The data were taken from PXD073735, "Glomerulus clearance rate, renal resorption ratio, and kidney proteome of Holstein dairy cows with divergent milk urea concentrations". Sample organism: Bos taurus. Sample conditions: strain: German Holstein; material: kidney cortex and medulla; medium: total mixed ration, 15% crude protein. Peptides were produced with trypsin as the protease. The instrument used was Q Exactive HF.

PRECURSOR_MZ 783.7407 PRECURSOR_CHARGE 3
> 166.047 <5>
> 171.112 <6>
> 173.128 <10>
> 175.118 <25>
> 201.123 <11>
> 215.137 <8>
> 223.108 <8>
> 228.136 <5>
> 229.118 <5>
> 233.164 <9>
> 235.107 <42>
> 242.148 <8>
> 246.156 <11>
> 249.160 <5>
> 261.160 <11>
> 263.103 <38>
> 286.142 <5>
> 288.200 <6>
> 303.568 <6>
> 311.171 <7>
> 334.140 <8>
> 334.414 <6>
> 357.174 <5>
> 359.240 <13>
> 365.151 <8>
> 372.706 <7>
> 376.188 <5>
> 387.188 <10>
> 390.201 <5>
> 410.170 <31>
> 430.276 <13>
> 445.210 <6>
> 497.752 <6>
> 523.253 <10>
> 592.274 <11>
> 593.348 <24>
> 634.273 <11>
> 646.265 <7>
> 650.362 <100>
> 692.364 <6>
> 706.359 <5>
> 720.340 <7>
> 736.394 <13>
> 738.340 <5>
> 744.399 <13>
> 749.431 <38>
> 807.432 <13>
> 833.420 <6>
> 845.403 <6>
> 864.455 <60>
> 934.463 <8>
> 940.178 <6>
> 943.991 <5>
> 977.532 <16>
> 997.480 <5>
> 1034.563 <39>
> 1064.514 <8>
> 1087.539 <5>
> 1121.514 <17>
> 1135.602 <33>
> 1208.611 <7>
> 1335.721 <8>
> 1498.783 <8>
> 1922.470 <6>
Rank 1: DFFLQSLYSLTGLDVGYAIAR
Confidence: 99%
Competing matches: n/a
Mods: none | Theoretical neutral mass: 2348.2052 Da | Error: -2.1 ppm | Intensity explained: 71% | Cleavages seen: 17 of 20 | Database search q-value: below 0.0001 | From protein: Solute carrier family 26 member 1 (SLC26A1, A0A3Q1M3P2) | Precursor neutral mass: 2348.200 Da | Order taken from the database: D1-F2, Q5-S6, S9-L10
Labelled peaks: 650.362 y6, 864.455 y8, 235.107 a2, 1034.563 y10, 749.431 y7, 263.103 b2, 1135.602 y11, 410.170 b3, 175.118 y1, 593.348 y5, 977.532 y9, 359.240 y3, 430.276 y4, 246.156 y2, 261.160 int(FL), 201.123 int(SL), 523.253 b4, 387.188 int(TGLD), 173.128 int(SL-CO), 233.164 int(FL-CO), 1335.721 y13, 1498.783 y14, 215.137 int(LT), 242.148 int(LQ), 720.340 b6-H2O, 171.112 int(GL), 833.420 b7-H2O, 229.118 int(LD), 738.340 b6, 286.142 int(GLD)